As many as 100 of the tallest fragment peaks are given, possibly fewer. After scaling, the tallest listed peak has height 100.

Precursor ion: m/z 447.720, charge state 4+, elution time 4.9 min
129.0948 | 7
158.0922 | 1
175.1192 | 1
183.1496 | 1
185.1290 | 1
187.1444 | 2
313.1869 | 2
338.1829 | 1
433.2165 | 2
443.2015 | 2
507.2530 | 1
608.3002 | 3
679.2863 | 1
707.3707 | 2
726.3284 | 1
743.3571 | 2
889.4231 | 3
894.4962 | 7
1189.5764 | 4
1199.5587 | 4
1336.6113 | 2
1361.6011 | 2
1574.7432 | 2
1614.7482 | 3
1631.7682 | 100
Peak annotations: {"y16": 1631.7682, "y11": 1189.5764, "y16-NH3": 1614.7482, "y8": 889.4231, "y4": 433.2165, "y15": 1574.7432, "y6": 679.2863, "y1": 175.1192, "y1-NH3": 158.0922}
Best match: GVGGRGDSGRPIMDNSGR, probability 98%
Modifications: none | Theoretical neutral mass: 1786.8493 Da | Cleavages seen: 7 of 17 | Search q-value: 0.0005 | Neutral mass: 1786.851 Da | Order not fixed by the main ion series: G1-V2, G4-D7, S8-R10, P11-I12, M13-D14, N15-G17

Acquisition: A shotgun proteomics data analysis pipeline and database were developed to identify human-infectious virus species from proteomic data. For evaluation, supernatants of Vero cell cultures infected with three Togaviridae (Rio Negro, Sindbis and Pixuna virus) and a negative sample were analysed. Conditions of this sample: strain: Vero; material: cell culture supernatant; extract: SP3 bead-based trypsin digest. Digested with trypsin. The measurements were made on Q Exactive.